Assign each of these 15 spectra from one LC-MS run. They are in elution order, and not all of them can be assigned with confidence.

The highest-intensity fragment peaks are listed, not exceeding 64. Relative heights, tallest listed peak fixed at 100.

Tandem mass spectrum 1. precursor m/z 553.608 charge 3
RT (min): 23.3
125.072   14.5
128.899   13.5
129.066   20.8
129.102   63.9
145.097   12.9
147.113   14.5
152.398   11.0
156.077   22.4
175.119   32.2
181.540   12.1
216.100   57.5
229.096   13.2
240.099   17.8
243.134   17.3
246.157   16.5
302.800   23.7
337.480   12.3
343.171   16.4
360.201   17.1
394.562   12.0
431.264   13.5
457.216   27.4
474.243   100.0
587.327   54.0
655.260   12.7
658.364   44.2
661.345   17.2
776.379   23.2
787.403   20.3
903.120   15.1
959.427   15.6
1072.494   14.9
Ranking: {"GKEVNATGDEAINNAR": "90%"}
Order taken from the database: G1-D9
Peak assignments:
* 175.119 = y1
* 246.157 = y2
* 360.201 = y3
* 474.243 = y4
* 587.327 = y5
* 658.364 = y6
* 787.403 = y7
* 1072.494 = b11
* 343.171 = y3-NH3
* 457.216 = y4-NH3
* 229.096 = int NN

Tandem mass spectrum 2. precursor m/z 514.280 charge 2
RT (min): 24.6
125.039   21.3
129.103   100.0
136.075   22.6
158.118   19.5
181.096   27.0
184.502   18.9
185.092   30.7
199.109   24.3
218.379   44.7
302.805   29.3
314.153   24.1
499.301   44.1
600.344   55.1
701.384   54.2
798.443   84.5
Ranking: {"GATPTTGAVRP": "90%"}
Order taken from the database: G1-T3, G7-P11
Peak assignments:
* 499.301 = y5
* 600.344 = y6
* 701.384 = y7
* 798.443 = y8

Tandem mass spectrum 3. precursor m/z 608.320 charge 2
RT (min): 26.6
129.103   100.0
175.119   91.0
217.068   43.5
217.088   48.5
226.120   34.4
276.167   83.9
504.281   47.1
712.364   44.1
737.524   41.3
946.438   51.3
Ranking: {"RLPETDVETR": "90%"}
Order taken from the database: R1-D6, V7-E8
Peak assignments:
* 175.119 = y1
* 276.167 = y2
* 504.281 = y4
* 712.364 = b6

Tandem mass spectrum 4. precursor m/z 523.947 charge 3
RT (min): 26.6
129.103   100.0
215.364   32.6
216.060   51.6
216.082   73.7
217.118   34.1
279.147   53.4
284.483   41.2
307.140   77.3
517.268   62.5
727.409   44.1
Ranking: {"KEGTTTPQPIPSGTR": "60%", "something else": "40%"}
Peak assignments:
* 727.409 = y7
* 517.268 = b5

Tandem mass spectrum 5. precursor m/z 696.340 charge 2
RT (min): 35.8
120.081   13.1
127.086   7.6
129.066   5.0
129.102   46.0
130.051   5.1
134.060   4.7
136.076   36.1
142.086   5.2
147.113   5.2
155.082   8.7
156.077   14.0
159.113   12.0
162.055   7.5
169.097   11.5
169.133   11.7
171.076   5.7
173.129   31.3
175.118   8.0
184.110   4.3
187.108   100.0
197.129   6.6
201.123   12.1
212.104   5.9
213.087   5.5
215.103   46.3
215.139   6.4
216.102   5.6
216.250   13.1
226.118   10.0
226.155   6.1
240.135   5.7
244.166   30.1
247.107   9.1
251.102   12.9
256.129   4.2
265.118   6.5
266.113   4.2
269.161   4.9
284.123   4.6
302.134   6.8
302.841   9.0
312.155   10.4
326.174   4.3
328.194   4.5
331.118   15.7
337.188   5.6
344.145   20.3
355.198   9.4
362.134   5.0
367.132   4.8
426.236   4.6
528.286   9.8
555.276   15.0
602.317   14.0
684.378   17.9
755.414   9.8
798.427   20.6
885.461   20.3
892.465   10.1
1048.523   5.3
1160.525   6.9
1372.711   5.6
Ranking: {"DVEYSPVGTAEPK": "99%"}
Order taken from the database: D1-V2, P6-V7, G8-E11
Peak assignments:
* 147.113 = y1
* 244.166 = y2
* 602.317 = y6
* 798.427 = y8
* 885.461 = y9
* 1048.523 = y10
* 215.103 = b2
* 344.145 = b3
* 129.102 = y1-H2O
* 226.155 = y2-H2O
* 355.198 = y3-H2O
* 426.236 = y4-H2O
* 1160.525 = y11-NH3
* 187.108 = a2
* 169.133 = int PV-CO
* 197.129 = int PV
* 251.102 = int YS
* 284.123 = int TAE-H2O
* 302.134 = int TAE
* 555.276 = int PVGTAE
* 136.076 = Y immonium

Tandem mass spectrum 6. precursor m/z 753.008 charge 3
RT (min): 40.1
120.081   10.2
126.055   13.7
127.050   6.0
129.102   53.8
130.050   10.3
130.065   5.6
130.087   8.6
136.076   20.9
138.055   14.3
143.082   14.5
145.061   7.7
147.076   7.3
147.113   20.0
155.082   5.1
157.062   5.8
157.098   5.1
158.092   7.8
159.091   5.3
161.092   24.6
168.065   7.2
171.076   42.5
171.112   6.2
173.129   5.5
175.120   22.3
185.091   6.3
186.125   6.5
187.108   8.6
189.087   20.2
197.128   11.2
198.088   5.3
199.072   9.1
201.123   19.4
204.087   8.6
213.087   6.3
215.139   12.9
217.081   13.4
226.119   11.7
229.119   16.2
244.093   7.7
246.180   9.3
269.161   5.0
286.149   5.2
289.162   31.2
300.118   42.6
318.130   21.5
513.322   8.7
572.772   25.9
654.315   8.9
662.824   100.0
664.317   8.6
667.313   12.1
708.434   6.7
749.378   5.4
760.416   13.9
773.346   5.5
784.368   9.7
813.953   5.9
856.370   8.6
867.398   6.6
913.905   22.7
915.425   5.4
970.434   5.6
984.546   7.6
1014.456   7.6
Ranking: {"TSEIGSDQDPGRFAENYSQR": "90%"}
Order taken from the database: T1-S2, G5-D7, Q8-D9, P10-R12, A14-E15, N16-Q19
Peak assignments:
* 175.120 = y1
* 667.313 = y5
* 867.398 = y7
* 1014.456 = y8
* 662.824 = y11++
* 784.368 = y13++
* 913.905 = y16++
* 189.087 = b2
* 318.130 = b3
* 158.092 = y1-NH3
* 286.149 = y2-NH3
* 654.315 = y11-NH3++
* 171.076 = b2-H2O
* 300.118 = b3-H2O
* 161.092 = a2
* 127.050 = int GS-H2O
* 145.061 = int GS
* 155.082 = int PG
* 171.112 = int IG
* 185.091 = int DP-CO
* 199.072 = int SE-H2O
* 213.087 = int DP
* 217.081 = int SE
* 244.093 = int DQ
* 120.081 = F immonium
* 136.076 = Y immonium

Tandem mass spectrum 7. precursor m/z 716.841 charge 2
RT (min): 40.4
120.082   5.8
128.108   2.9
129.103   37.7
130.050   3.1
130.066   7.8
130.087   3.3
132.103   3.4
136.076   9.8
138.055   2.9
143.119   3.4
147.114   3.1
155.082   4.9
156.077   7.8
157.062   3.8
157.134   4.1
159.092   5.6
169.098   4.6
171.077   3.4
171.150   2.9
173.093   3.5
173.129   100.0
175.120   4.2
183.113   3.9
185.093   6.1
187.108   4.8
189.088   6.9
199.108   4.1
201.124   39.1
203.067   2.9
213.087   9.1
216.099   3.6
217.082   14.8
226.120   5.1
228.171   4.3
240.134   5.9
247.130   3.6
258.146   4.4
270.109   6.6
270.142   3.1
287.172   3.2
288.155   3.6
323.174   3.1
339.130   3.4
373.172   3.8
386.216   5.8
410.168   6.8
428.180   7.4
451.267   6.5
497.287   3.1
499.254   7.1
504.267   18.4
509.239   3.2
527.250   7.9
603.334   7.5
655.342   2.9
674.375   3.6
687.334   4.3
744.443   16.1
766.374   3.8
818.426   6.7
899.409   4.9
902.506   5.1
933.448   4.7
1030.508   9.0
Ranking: {"SLSDPDGSAVKEDL": "99%"}
Order taken from the database: S1-L2, G7-S8, K11-E12
Peak assignments:
* 132.103 = y1
* 247.130 = y2
* 504.267 = y4
* 603.334 = y5
* 674.375 = y6
* 818.426 = y8
* 933.448 = y9
* 1030.508 = y10
* 201.124 = b2
* 288.155 = b3
* 183.113 = b2-H2O
* 270.142 = b3-H2O
* 173.129 = a2
* 185.093 = int DP-CO
* 203.067 = int SD
* 213.087 = int DP
* 216.099 = int GSA
* 228.171 = int VK
* 240.134 = int KE-H2O
* 258.146 = int KE
* 270.109 = int PDG
* 373.172 = int KED
* 428.180 = int PDGSA
* 527.250 = int PDGSAV

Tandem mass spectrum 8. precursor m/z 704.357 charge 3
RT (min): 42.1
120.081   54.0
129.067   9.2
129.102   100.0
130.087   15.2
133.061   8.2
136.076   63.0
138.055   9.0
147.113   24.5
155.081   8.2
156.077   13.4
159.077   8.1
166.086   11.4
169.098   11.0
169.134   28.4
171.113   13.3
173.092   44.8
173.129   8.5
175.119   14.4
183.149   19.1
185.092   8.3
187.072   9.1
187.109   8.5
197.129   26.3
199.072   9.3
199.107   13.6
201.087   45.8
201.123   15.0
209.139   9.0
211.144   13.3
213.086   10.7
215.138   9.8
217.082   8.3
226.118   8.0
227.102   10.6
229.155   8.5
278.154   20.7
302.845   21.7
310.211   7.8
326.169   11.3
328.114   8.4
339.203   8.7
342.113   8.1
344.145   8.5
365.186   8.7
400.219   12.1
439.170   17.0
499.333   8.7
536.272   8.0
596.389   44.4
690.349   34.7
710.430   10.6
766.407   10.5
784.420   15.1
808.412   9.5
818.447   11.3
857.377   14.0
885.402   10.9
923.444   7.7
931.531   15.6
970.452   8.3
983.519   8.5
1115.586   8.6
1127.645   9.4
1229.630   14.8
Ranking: {"AEIDDPLQNGGYQNPPRVK": "90%"}
Order taken from the database: A1-E2, I3-D5, P6-Q8, G10-Q13, P16-V18
Peak assignments:
* 147.113 = y1
* 499.333 = y4
* 596.389 = y5
* 710.430 = y6
* 1115.586 = y10
* 1229.630 = y11
* 784.420 = y14++
* 201.087 = b2
* 129.102 = y1-H2O
* 130.087 = y1-NH3
* 229.155 = y2-NH3
* 173.092 = a2
* 326.169 = int DPL
* 328.114 = int DDP
* 339.203 = int PLQ
* 344.145 = int IDD
* 136.076 = Y immonium

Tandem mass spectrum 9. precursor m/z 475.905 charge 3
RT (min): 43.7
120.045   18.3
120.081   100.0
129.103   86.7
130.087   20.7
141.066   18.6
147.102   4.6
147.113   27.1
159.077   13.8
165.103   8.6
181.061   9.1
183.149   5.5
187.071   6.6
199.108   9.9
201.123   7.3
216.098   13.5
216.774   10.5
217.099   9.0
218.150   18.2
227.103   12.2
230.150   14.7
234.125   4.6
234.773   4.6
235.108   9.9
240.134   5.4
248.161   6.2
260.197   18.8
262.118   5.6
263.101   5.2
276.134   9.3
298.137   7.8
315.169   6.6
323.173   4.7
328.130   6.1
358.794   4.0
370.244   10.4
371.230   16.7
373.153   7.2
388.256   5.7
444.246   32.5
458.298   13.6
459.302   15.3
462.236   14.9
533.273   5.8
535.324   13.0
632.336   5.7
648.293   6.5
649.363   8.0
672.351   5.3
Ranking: {"GEKFADENFQLK": "99%"}
Order taken from the database: G1-E2
Peak assignments:
* 147.113 = y1
* 260.197 = y2
* 388.256 = y3
* 535.324 = y4
* 649.363 = y5
* 187.071 = b2
* 315.169 = b3
* 462.236 = b4
* 533.273 = b5
* 648.293 = b6
* 129.103 = y1-H2O
* 130.087 = y1-NH3
* 370.244 = y3-H2O
* 371.230 = y3-NH3
* 632.336 = y5-NH3
* 298.137 = b3-NH3
* 159.077 = a2
* 234.125 = int NF-CO
* 262.118 = int NF
* 276.134 = int FQ
* 120.081 = F immonium

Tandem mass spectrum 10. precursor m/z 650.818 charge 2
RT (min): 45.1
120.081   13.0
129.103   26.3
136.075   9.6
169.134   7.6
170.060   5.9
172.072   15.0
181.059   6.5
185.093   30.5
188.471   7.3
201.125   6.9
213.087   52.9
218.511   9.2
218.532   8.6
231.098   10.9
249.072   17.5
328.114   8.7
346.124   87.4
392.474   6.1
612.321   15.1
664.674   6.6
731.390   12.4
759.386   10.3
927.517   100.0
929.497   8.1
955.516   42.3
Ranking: {"GNANVRFPVPDD": "90%"}
Order taken from the database: G1-N2, A3-R6, P8-V9
Peak assignments:
* 249.072 = y2
* 346.124 = y3
* 172.072 = b2
* 612.321 = b6
* 759.386 = b7
* 955.516 = b9
* 328.114 = y3-H2O
* 731.390 = a7
* 927.517 = a9
* 120.081 = F immonium

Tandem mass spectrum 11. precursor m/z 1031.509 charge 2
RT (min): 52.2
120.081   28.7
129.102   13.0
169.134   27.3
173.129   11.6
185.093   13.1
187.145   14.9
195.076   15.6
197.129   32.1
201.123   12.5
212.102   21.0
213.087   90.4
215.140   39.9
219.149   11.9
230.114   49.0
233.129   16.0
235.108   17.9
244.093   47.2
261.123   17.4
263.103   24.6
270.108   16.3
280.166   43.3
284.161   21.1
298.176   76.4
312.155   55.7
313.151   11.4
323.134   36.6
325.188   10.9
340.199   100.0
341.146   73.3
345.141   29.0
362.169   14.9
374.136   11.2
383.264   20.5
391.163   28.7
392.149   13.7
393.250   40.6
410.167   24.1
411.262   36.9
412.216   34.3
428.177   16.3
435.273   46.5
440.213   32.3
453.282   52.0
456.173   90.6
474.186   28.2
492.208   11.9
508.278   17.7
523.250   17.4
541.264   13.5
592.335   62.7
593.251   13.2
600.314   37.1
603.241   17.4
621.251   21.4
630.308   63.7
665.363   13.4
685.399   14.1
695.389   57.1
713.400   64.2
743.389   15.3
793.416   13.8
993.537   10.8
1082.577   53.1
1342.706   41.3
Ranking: {"ETQDFVPYPGGKIPDGASLA": "90%"}
Order taken from the database: E1-D4, P7-Y8, P9-K12, P14-A20
Peak assignments:
* 630.308 = y7
* 743.389 = y8
* 1082.577 = y12
* 1342.706 = y14
* 474.186 = b4
* 621.251 = b5
* 213.087 = b2-H2O
* 341.146 = b3-H2O
* 456.173 = b4-H2O
* 603.241 = b5-H2O
* 212.102 = int PGG
* 244.093 = int DGA
* 270.108 = int PDG
* 340.199 = int PGGK
* 345.141 = int TQD
* 362.169 = int DFV
* 391.163 = int QDF
* 428.177 = int PDGAS
* 453.282 = int PGGKI
* 492.208 = int TQDF
* 541.264 = int PDGASL
* 600.314 = int PYPGGK
* 120.081 = F immonium

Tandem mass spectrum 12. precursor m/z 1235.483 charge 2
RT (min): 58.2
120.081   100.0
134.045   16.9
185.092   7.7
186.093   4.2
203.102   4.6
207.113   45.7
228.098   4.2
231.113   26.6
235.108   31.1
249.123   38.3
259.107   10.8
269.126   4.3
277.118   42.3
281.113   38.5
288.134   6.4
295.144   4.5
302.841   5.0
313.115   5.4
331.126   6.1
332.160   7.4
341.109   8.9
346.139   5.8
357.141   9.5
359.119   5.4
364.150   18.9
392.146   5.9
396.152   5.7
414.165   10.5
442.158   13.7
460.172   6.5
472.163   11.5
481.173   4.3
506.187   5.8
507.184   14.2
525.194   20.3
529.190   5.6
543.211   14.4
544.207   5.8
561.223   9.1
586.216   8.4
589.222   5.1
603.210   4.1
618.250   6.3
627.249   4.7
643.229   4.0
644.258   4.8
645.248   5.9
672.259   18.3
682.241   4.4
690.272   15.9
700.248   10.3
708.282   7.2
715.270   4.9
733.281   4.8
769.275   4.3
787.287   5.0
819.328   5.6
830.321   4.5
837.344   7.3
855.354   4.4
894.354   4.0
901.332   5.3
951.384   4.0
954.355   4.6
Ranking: {"EGGDTTFFGGPSGDDGGNSASFEFD": "90%"}
Order taken from the database: E1-D4, G9-A20, S21-E23
Peak assignments:
* 134.045 = y1
* 281.113 = y2
* 644.258 = y5
* 359.119 = b4
* 460.172 = b5
* 561.223 = b6
* 708.282 = b7
* 855.354 = b8
* 392.146 = y3-H2O
* 341.109 = b4-H2O
* 442.158 = b5-H2O
* 543.211 = b6-H2O
* 690.272 = b7-H2O
* 837.344 = b8-H2O
* 894.354 = b9-H2O
* 951.384 = b10-H2O
* 331.126 = a4
* 346.139 = int SFE-H2O
* 357.141 = int PSGD
* 364.150 = int SFE
* 529.190 = int PSGDDG
* 120.081 = F immonium

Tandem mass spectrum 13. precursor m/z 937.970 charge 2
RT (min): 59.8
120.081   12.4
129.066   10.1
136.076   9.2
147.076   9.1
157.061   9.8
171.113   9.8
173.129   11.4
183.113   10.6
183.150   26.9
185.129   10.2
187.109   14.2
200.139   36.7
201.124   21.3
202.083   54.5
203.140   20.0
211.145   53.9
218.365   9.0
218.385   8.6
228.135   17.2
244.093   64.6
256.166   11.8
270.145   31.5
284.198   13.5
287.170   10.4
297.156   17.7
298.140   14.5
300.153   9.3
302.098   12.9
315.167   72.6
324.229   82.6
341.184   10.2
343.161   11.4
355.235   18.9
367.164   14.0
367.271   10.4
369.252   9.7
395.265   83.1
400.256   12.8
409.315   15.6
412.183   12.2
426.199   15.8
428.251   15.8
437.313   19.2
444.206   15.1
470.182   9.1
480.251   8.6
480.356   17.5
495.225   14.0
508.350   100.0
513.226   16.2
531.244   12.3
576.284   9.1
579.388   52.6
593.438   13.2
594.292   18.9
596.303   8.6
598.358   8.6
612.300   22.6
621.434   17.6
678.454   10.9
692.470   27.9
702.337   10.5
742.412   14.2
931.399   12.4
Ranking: {"AGDVTSVDEGIGSGLLSNLA": "90%"}
Order taken from the database: A1-G2, V7-G10, I11-N18, L19-A20
Peak assignments:
* 203.140 = y2
* 129.066 = b2
* 244.093 = b3
* 343.161 = b4
* 444.206 = b5
* 531.244 = b6
* 931.399 = b10
* 185.129 = y2-H2O
* 300.153 = y3-NH3
* 426.199 = b5-H2O
* 513.226 = b6-H2O
* 612.300 = b7-H2O
* 315.167 = a4

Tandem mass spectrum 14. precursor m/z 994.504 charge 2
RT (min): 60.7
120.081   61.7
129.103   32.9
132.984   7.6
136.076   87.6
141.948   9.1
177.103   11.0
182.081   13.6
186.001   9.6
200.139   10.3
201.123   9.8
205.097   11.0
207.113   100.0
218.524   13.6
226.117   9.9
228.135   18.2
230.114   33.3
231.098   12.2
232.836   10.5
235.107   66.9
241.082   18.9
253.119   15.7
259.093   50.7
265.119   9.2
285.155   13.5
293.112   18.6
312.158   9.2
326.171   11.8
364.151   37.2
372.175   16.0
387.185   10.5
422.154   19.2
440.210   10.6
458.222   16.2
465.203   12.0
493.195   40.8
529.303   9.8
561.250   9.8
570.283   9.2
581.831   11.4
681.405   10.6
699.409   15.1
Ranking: {"AYEEIGLDTAKINLGFAY": "70%", "something else": "30%"}
Peak assignments:
* 182.081 = y1
* 253.119 = y2
* 235.107 = b2
* 364.151 = b3
* 493.195 = b4
* 207.113 = a2
* 177.103 = int GF-CO
* 200.139 = int AK
* 205.097 = int GF
* 228.135 = int IN
* 231.098 = int EE-CO
* 241.082 = int EE-H2O
* 259.093 = int EE
* 265.119 = int YE-CO
* 285.155 = int NLG
* 293.112 = int YE
* 372.175 = int EEI
* 387.185 = int GLDT
* 422.154 = int YEE
* 120.081 = F immonium
* 136.076 = Y immonium

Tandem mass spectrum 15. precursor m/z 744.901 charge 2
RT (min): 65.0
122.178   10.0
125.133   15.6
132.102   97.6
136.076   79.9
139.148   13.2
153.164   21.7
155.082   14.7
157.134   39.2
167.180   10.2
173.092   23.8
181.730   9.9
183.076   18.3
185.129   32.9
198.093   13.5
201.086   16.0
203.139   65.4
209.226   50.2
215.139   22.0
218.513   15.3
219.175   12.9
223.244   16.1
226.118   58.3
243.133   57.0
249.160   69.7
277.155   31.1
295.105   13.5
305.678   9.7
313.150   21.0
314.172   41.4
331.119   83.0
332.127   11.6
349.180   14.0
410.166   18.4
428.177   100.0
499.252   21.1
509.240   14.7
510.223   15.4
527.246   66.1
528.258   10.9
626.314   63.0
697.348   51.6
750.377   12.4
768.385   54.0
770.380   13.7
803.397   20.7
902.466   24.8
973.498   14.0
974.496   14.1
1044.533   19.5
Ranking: {"YLPQSDVVAAIEAL": "99%"}
Order taken from the database: Y1-L2, P3-V7, I11-E12
Peak assignments:
* 132.102 = y1
* 203.139 = y2
* 277.155 = b2
* 803.397 = b7
* 902.466 = b8
* 973.498 = b9
* 1044.533 = b10
* 185.129 = y2-H2O
* 314.172 = y3-H2O
* 249.160 = a2
* 313.150 = int PQS
* 428.177 = int PQSD
* 527.246 = int PQSDV
* 626.314 = int PQSDVV
* 136.076 = Y immonium
* 974.496 = b9 M+1

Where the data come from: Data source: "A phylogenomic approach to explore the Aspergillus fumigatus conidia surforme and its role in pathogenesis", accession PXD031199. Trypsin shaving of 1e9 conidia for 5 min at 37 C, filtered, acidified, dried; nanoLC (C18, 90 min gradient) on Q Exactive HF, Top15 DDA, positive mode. Recorded for this sample: material: conidial surface peptides (trypsin shaving); medium: potato dextrose agar. Proteins were cut into peptides with trypsin. These spectra were measured on Q Exactive HF.